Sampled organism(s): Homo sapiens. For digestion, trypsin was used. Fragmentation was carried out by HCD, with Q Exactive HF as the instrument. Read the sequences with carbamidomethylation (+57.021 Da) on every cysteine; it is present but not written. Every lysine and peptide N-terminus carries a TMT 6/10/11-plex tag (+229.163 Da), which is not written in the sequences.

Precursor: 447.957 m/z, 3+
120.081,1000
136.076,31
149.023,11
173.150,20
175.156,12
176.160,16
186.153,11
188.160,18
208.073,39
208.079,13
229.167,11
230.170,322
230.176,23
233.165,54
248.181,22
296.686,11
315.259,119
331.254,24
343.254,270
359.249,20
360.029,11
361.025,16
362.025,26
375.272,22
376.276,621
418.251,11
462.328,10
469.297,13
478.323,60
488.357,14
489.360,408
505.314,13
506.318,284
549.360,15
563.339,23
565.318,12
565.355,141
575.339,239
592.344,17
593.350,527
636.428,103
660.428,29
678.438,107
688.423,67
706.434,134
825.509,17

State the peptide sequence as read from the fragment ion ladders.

The precursor's neutral mass is 1340.849 Da, given m/z 447.957 and charge 3+.

y ladder, read from the C-terminal end, beginning with water plus a proton (19.018):
y1 376.276: +357.258 = K(+229.16)
y2 489.360: +113.084 = L/I
y3 636.428: +147.068 = F
From the final y ion to the full peptide (MH+): 705.43 = an unassigned stretch

For the b series, read from the N-terminus and start from a proton (1.007):
b1 343.254: +342.247 = L/I with the terminal +229.16
b2 506.318: +163.064 = Y
b3 593.350: +87.032 = S
b4 706.434: +113.084 = L/I
From the end of the b ladder to the whole peptide (MH+, less water): 617.41 = an unassigned stretch

The peptide in the match is LYSLFLK, at 1340.847 Da by calculation. Telling L from I takes more than these masses.

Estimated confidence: 0.90
Next best: LYSIFIK (confidence 0.05)
Fragment assignments (top candidate):
- Imm-F, 120.081
- y1, 376.276
- b3, 593.350
- y2, 489.360
- intact tag, 230.170
- b2, 506.318
- b1, 343.254
- b3-18, 575.339
- a3, 565.355
- b4, 706.434
- a1, 315.259
- a4, 678.438
- y3, 636.428
- b4-18, 688.423
- a2, 478.323
- Imm-Y, 136.076
- y1-17, 359.249